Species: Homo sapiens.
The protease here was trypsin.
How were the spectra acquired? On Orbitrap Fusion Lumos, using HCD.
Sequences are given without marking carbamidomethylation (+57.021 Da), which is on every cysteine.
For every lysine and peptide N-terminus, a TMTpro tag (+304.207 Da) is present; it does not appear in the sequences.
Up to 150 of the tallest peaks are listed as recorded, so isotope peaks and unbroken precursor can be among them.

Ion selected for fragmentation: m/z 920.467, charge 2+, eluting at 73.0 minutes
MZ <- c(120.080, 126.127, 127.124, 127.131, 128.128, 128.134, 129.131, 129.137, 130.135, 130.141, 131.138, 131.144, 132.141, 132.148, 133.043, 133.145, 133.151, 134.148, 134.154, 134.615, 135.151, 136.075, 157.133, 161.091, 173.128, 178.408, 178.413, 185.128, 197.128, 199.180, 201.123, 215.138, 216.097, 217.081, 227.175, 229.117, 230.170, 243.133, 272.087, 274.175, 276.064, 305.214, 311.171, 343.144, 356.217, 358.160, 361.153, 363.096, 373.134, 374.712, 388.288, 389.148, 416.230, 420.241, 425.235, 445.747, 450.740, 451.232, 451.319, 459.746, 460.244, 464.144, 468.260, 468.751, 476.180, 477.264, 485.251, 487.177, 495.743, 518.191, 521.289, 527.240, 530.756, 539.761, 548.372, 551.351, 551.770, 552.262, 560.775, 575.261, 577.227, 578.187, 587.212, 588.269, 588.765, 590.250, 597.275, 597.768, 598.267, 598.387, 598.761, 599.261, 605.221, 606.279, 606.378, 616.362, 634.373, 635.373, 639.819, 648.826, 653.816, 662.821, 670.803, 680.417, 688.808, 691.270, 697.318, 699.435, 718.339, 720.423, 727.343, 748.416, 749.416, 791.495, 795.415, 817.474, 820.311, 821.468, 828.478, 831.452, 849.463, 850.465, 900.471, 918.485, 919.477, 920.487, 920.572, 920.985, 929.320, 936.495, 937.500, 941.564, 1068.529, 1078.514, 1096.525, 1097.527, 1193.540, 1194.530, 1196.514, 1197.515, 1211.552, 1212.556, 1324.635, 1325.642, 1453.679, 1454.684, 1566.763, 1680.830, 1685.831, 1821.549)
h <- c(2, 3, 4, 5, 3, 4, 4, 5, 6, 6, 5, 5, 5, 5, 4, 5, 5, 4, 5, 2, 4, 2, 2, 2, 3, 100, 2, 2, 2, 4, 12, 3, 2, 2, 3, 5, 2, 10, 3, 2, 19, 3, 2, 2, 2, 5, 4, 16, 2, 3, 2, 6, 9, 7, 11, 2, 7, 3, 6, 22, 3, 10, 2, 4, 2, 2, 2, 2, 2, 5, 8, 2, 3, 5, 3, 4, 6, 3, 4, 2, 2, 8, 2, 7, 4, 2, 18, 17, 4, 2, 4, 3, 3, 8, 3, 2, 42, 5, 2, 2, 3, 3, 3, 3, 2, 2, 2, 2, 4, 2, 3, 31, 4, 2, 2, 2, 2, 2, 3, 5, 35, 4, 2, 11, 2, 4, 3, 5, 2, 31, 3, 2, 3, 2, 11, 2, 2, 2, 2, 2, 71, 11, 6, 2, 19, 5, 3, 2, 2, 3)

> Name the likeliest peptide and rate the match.
- DTINTSCDIELLAA 99%

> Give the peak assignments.
161.09 [y2] | 274.18 [y3] | 420.24 [b1] | 521.29 [b2] | 634.37 [b3] | 748.42 [b4] | 849.46 [b5] | 936.50 [b6] | 1096.53 [b7] | 1211.55 [b8] | 1324.64 [b9] | 1453.68 [b10] | 1566.76 [b11] | 616.36 [b3-H2O] | 831.45 [b5-H2O] | 918.49 [b6-H2O] | 1078.51 [b7-H2O] | 1193.54 [b8-H2O] | 606.38 [a3] | 720.42 [a4] | 821.47 [a5] | 1068.53 [a7] | 356.22 [internal IEL] | 358.16 [internal DIE] | 363.10 [internal SCD] | 389.15 [internal CDI] | 464.14 [internal TSCD] | 476.18 [internal SCDI] | 518.19 [internal CDIE] | 133.04 [immonium C(cam)] | 305.21 [intact tag] | 126.13 [tag reporter] | 127.12 [tag reporter] | 127.13 [tag reporter] | 128.13 [tag reporter] | 128.13 [tag reporter] | 129.13 [tag reporter] | 129.14 [tag reporter] | 130.14 [tag reporter] | 130.14 [tag reporter] | 131.14 [tag reporter] | 131.14 [tag reporter] | 132.14 [tag reporter] | 132.15 [tag reporter] | 133.15 [tag reporter] | 133.15 [tag reporter] | 134.15 [tag reporter] | 134.15 [tag reporter] | 135.15 [tag reporter] | 635.37 [b3 isotope] | 749.42 [b4 isotope] | 850.47 [b5 isotope] | 937.50 [b6 isotope] | 1097.53 [b7 isotope] | 1212.56 [b8 isotope] | 1325.64 [b9 isotope] | 1454.68 [b10 isotope]